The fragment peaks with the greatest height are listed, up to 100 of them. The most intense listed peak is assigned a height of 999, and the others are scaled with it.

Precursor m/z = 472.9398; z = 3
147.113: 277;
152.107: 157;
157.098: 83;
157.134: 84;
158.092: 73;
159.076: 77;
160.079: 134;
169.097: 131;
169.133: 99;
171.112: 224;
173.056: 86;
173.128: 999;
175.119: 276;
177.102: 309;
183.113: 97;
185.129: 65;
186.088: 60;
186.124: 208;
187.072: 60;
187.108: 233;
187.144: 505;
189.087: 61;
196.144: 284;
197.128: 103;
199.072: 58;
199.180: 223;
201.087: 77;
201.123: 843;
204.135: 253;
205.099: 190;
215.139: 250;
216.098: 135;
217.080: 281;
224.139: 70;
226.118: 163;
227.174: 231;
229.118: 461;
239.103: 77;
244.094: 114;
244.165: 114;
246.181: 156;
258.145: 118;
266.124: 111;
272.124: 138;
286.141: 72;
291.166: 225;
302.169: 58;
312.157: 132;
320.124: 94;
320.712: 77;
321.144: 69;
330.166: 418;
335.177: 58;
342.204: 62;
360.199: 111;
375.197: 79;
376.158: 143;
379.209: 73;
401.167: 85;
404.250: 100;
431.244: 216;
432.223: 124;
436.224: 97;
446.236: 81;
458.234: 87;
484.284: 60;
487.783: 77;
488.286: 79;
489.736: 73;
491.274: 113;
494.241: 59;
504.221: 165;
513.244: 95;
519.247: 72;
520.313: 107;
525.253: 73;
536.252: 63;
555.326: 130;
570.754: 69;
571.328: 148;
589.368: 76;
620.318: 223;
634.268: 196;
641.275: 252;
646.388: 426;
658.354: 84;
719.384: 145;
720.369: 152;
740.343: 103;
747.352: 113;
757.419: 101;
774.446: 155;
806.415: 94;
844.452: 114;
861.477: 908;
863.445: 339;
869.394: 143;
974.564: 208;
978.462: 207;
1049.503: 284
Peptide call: LTDLISQGK[Carbamidomethyl]ISGK [highly likely]
Chemical formula: C61H109N17O21
Monoisotopic mass: 1415.7984 Da
Bond coverage: 11 of 12
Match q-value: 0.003
Taxon: Cupriavidus metallidurans
Residues the ladder does not order: L1-T2
Peak labels: 147.11: y1, 186.12: y2-H2O, 187.11: y2-NH3, 187.14: a2, 197.13: b2-H2O, 204.14: y2, 215.14: b2, 258.15: int(ISG), 291.17: y3, 302.17: a3, 312.16: b3-H2O, 330.17: b3, 342.20: int(DLI), 379.21: y7-NH3^2, 404.25: y4, 431.24: y8^2, 458.23: int(SQGK[Carbamidomethyl]), 484.28: int(QGK[Carbamidomethyl]I), 487.78: y9^2, 488.29: y9^2 13C, 589.37: y5, 646.39: y6, 757.42: y7-NH3, 774.45: y7, 844.45: y8-NH3, 861.48: y8, 974.56: y9

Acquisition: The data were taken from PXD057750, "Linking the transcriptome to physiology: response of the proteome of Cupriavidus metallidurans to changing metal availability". Sample species: Cupriavidus metallidurans CH34. Conditions of this sample: medium: Tris-buffered mineral salt medium with sodium gluconate. The protease here was trypsin. Fragmentation by HCD; spectra measured on Orbitrap Exploris 480.